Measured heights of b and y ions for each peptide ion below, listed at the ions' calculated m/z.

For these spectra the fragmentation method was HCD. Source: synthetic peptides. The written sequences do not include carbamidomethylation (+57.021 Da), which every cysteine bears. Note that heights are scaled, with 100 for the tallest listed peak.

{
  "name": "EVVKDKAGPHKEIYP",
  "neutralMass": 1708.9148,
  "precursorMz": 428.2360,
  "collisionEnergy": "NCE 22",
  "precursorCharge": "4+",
  "m_z": [116.0706,229.1183,279.1339,354.5294,380.5451,414.2347,418.8874,461.5858,477.9367,494.6086,506.2665,527.6313,531.2905,532.2911,571.3086,627.8275,649.3555,659.8593,691.8750,716.4014,741.4092],
  "ab": [100,3,4,1,1,1,1,4,3,20,2,3,1,44,1,1,2,2,1,3,3],
  "label": ["y1","b2","y2","b10³⁺","y10³⁺","b8²⁺","y11³⁺","y12³⁺","b13³⁺","y13³⁺","y9²⁺","y14³⁺","b10²⁺","b14³⁺","b5","y11²⁺","y5","b12²⁺","y12²⁺","b13²⁺","y13²⁺"]
}

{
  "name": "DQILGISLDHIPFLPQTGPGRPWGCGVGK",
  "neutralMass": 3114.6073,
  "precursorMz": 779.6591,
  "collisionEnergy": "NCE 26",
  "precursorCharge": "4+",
  "m_z": [147.1128,204.1343,244.0928,357.1768,360.2242,470.2609,518.5929,527.2824,546.7878,556.2876,577.2762,585.7955,603.3299,614.3062,637.6613,640.3665,664.8300,675.3560,721.0423,725.3904,728.8593,759.3846,777.3857,781.9325,797.0793,826.0900,833.9277,860.4083,863.7847,882.7918,907.4620,920.4865,955.5095,955.9883,958.1812,1012.5304,1081.0598,1092.5684,1138.5732,1170.5836,1205.6525,1562.8577],
  "ab": [2,3,100,51,1,10,15,4,1,2,1,2,1,3,4,3,4,1,2,3,1,2,28,1,2,14,3,1,6,56,2,63,1,31,36,2,2,1,2,1,2,1],
  "label": ["y1","y2","b2","b3","y4","b4","y15³⁺","b5","b10²⁺","y16³⁺","y6","y11²⁺","b11²⁺","y12²⁺","y18³⁺","b6","y13²⁺","y19³⁺","y20³⁺","b13²⁺","y14²⁺","y21³⁺","y15²⁺","b14²⁺","y22³⁺","y23³⁺","y16²⁺","y8","y24³⁺","y25³⁺","y17²⁺","y26³⁺","b9","y18²⁺","y27³⁺","y19²⁺","y20²⁺","b10","y21²⁺","y11","b11","b14"]
}

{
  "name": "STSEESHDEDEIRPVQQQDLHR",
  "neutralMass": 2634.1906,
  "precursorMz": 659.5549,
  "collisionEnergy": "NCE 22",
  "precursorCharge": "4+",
  "m_z": [175.1190,189.0870,213.1346,312.1779,334.6774,425.2619,463.9285,506.9427,540.2889,545.2850,588.2992,613.9379,668.3475,672.3278,695.3891,699.3103,701.3385,744.3527,787.3669,816.3776,821.0336,850.0601,856.3739,920.4032],
  "ab": [2,30,2,2,2,3,3,5,7,3,3,6,7,4,5,3,10,7,7,100,3,6,3,5],
  "label": ["y1","b2","y3²⁺","y2","y5²⁺","y3","y11³⁺","y12³⁺","y4","y13³⁺","y14³⁺","b16³⁺","y5","y16³⁺","y11²⁺","b18³⁺","y17³⁺","y18³⁺","y19³⁺","y20³⁺","b21³⁺","y21³⁺","b15²⁺","b16²⁺"]
}